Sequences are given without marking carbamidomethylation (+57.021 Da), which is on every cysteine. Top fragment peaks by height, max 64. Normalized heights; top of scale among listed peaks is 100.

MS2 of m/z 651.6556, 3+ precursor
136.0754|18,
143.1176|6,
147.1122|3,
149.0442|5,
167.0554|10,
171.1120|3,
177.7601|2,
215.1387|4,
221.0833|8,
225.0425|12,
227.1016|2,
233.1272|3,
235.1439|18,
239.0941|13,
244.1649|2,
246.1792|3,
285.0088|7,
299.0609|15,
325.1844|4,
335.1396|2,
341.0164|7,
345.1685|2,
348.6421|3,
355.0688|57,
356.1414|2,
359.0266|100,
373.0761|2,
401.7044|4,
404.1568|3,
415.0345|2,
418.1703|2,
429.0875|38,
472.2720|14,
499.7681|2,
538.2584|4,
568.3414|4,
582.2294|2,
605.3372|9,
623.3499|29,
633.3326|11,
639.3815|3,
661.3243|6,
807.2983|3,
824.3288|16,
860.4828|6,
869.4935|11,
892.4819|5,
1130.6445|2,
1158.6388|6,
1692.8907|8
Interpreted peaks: 136.08 (Y immonium), 824.33 (b6), 472.27 (y4), 869.49 (y8), 807.30 (b6-NH3), 348.64 (b5^2), 246.18 (y2), 147.11 (y1), 404.16 (b6-NH3^2), 582.23 (b4)
Candidate: M(ox)RYDNQPYGNILPEVK 0.90
Modified residues: oxidation on M1
Molecular formula: C86H133N23O27S
Calculated monoisotopic mass: 1951.9462 Da
Share of listed intensity explained: 15%
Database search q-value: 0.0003
Order not fixed by the main ion series: M1-D4, P7-Y8, G9-L12, P13-E14

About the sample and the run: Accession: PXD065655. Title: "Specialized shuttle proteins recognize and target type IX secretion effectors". The sample derives from Flavobacterium johnsoniae. Peptides were generated by digestion with trypsin. Run on Q Exactive Plus. Note that fragments of known charge are reported as if singly charged.